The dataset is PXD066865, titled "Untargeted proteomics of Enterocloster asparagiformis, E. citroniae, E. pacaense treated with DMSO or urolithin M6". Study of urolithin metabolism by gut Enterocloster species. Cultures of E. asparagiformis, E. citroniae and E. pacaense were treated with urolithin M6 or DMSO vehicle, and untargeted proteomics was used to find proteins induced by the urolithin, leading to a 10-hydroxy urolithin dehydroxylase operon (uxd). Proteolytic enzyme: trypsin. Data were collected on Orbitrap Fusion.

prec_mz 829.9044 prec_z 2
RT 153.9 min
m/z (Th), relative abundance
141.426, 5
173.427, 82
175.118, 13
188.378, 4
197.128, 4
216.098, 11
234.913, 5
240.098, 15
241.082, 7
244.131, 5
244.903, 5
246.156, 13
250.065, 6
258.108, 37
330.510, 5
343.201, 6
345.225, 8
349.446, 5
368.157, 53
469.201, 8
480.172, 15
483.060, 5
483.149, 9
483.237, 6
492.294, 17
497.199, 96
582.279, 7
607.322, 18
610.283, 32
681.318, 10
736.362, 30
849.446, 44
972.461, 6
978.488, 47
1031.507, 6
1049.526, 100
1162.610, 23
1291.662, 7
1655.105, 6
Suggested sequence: [Gln->pyro-Glu]-QQQEIAELEDFVAR (confidence 99%)
PTMs: cyclisation to pyroglutamate on the N-terminus; Elemental formula: C72H111N19O26; Theoretical neutral mass: 1657.7948 Da; Precursor mass error: -0.3 ppm; Matched intensity: 76%; Observed mass: 1657.794 Da
Fragment annotation:
1049.526 → y9
497.199 → b4
368.157 → b3
978.488 → y8
849.446 → y7
258.108 → internal QE
610.283 → b5
736.362 → y6
1162.610 → y10
607.322 → y5
492.294 → y4
480.172 → b4-NH3
240.098 → b2
175.118 → y1
246.156 → y2
681.318 → b6
345.225 → y3
469.201 → a4
1291.662 → y11
1031.507 → y9-H2O